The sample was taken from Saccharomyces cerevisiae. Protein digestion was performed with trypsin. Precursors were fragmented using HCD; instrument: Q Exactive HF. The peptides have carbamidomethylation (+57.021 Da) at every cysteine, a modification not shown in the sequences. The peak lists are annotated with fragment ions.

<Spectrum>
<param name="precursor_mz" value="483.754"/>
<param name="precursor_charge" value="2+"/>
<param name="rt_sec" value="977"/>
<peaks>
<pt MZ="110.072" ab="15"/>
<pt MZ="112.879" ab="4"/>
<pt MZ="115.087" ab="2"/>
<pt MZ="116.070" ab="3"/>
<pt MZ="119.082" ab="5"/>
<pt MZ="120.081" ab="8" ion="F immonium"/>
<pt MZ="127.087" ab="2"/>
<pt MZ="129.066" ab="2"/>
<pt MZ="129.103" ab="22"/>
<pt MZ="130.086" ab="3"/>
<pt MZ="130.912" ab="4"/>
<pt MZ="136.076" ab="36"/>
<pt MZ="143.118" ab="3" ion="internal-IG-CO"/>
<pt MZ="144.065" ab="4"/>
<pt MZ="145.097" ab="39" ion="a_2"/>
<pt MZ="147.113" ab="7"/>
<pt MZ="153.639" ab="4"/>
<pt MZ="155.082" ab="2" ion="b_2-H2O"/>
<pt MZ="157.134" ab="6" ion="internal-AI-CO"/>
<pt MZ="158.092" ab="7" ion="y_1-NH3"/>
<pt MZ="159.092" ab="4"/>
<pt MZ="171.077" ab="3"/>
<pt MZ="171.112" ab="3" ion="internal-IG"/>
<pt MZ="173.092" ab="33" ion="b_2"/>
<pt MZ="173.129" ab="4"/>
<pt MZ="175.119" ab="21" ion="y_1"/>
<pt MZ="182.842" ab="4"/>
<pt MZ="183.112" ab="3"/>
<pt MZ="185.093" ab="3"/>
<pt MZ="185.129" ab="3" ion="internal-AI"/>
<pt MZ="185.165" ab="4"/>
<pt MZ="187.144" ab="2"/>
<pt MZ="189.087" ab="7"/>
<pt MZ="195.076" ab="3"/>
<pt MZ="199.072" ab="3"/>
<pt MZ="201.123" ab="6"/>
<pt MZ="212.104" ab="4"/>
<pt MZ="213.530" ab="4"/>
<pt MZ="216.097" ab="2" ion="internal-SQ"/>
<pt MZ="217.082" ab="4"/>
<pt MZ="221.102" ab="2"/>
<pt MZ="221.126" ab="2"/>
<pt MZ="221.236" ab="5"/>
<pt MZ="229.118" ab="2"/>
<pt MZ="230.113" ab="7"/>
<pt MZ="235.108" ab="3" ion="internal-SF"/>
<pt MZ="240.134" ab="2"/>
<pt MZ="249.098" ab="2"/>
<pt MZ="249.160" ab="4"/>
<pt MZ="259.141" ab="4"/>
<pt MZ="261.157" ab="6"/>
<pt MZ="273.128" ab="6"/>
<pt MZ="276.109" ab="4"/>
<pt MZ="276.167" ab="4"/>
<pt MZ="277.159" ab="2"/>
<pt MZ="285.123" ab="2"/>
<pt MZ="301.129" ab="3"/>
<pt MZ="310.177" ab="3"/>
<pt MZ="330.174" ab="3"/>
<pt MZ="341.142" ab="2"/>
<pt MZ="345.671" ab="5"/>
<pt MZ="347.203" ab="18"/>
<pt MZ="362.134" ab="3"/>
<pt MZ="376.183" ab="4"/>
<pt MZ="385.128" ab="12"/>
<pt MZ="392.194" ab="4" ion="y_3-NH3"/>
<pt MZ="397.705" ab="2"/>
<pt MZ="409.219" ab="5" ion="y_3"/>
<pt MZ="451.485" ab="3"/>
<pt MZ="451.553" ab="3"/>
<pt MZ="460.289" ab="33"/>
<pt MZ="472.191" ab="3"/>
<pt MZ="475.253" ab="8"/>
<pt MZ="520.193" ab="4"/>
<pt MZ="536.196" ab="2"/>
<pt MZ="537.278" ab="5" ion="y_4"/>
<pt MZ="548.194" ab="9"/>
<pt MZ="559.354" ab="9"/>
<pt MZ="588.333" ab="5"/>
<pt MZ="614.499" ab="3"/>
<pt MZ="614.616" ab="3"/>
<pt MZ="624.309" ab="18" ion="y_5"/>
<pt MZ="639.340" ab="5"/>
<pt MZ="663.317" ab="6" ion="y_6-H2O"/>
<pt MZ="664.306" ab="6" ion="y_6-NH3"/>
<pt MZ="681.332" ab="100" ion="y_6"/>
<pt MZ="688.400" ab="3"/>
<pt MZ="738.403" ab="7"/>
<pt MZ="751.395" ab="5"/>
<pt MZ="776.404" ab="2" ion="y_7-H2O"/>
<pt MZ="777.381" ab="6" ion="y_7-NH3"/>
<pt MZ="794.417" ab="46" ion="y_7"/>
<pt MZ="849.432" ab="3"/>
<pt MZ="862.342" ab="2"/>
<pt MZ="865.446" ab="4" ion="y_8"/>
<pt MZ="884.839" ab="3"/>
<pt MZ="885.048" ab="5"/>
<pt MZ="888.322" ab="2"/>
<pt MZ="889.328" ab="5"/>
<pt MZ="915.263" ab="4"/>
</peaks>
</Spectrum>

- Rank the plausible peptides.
  TAIGSQSFR
Estimated probability: 0.99